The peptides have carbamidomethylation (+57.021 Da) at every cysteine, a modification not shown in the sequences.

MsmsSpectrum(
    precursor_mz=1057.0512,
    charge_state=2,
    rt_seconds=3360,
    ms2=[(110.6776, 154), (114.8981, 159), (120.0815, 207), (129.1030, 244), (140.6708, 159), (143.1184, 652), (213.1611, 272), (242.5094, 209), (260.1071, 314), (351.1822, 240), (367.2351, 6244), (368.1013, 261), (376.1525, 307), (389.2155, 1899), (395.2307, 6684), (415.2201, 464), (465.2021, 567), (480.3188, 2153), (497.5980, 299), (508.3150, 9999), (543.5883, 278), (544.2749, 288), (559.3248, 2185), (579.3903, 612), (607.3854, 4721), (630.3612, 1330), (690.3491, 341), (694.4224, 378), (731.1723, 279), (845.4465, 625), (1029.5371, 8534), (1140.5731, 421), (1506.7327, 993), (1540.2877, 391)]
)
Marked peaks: 389.2155 [y3], 559.3248 [y5], 630.3612 [y6], 845.4465 [y8], 1029.5371 [y10], 1506.7327 [y14], 395.2307 [b4], 508.3150 [b5], 607.3854 [b6], 694.4224 [b7], 129.1030 [y1-H2O], 1140.5731 [y11-NH3], 367.2351 [a4], 480.3188 [a5], 579.3903 [a6], 213.1611 [internal IV], 415.2201 [internal IVSD], 120.0815 [imm. F]
Proposed peptides:
* [-17.0265]-QLGIIVSDFQPSSQAGLNQK | 90%
Formula: C93H149N25O31
Theoretical neutral mass: 2112.0851 Da
Error: +1.3 ppm
Protein match: Mediator of RNA polymerase II transcription subunit 10 (MED10, Q9BTT4)
Order not shown by the fragments: Q1-I4, D8-Q10, P11-S12, S13-Q14, G16-L17, N18-K20

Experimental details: Source organism: Homo sapiens. Digestion protease: trypsin. Dissociation method: HCD.